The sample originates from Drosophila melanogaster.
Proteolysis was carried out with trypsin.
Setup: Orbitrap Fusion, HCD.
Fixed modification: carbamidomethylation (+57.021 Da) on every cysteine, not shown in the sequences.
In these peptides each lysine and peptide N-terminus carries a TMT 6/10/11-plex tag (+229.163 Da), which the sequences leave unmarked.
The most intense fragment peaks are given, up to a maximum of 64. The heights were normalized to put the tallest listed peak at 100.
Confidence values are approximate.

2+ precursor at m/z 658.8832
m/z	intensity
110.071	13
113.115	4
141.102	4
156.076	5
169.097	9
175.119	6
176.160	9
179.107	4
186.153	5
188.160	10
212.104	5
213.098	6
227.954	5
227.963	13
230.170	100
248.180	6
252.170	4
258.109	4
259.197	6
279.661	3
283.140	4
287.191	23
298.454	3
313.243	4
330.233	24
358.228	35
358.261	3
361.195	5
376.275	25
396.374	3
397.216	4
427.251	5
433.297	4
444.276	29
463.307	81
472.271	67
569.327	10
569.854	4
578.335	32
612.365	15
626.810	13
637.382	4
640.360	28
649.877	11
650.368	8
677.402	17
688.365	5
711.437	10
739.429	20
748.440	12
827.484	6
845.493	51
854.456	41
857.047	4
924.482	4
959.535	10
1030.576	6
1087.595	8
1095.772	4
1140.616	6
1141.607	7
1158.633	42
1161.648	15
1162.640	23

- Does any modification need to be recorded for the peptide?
  Modifications to report: none.

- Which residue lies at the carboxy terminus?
  Lysine, symbol K.

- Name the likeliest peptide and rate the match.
  - GANPAVDSK (confidence 99%)

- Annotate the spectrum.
    141.102 int. PA-CO
  169.097 int. PA
  212.104 int. NP
  230.170 tag ion
  259.197 a1
  283.140 int. ANP
  287.191 b1
  330.233 a2
  358.228 b2
  376.275 y1
  444.276 a3
  463.307 y2
  472.271 b3
  569.327 b4
  578.335 y3
  612.365 a5
  640.360 b5
  649.877 p-H2O++
  650.368 p-NH3++
  677.402 y4
  711.437 a6
  739.429 b6
  748.440 y5
  827.484 y6-H2O
  845.493 y6
  854.456 b7
  959.535 y7
  1030.576 y8

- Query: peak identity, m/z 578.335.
  The peak at m/z 578.335 is y3: the last 3 residues (DSK), charge 1+.